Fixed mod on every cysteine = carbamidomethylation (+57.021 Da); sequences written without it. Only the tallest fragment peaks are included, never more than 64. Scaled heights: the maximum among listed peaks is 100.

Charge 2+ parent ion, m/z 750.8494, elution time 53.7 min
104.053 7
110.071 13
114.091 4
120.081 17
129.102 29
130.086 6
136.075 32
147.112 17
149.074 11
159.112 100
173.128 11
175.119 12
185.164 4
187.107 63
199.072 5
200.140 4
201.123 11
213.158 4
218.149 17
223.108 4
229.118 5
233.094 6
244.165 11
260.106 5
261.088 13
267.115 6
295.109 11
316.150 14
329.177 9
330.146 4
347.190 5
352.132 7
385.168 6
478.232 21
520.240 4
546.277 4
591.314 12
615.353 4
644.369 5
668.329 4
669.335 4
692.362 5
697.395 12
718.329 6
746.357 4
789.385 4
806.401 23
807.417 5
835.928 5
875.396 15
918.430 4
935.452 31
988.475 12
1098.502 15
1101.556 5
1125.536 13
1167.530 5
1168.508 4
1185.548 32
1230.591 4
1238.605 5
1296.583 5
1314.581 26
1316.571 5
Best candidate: SVESYENTIMEAK (confidence 99%)
Modified residues: none | Monoisotopic mass: 1499.6814 Da | Mass error: +1.9 ppm | Share of listed intensity explained: 68% | Cleavages seen: 11 of 12 | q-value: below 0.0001 | Observed mass: 1499.684 Da | Stretches of unproven order: S1-V2
Matched peaks:
- 104.053: M immonium
- 129.102: y1-H2O
- 130.086: y1-NH3
- 136.075: Y immonium
- 147.112: y1
- 159.112: a2
- 187.107: b2
- 200.140: y2-H2O
- 201.123: y2-NH3
- 218.149: y2
- 229.118: int. VE
- 233.094: int. ME-CO
- 261.088: int. ME
- 316.150: b3
- 329.177: y3-H2O
- 347.190: y3
- 385.168: b4-H2O
- 478.232: y4
- 591.314: y5
- 692.362: y6
- 789.385: y7-NH3
- 806.401: y7
- 918.430: y8-NH3
- 935.452: y8
- 1098.502: y9
- 1167.530: y10-H2O
- 1168.508: y10-NH3
- 1185.548: y10
- 1296.583: y11-H2O
- 1314.581: y11

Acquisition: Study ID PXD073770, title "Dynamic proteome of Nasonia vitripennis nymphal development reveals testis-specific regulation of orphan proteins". Organism: Nasonia vitripennis. The protease here was trypsin. Note that the instrument was Q Exactive HF.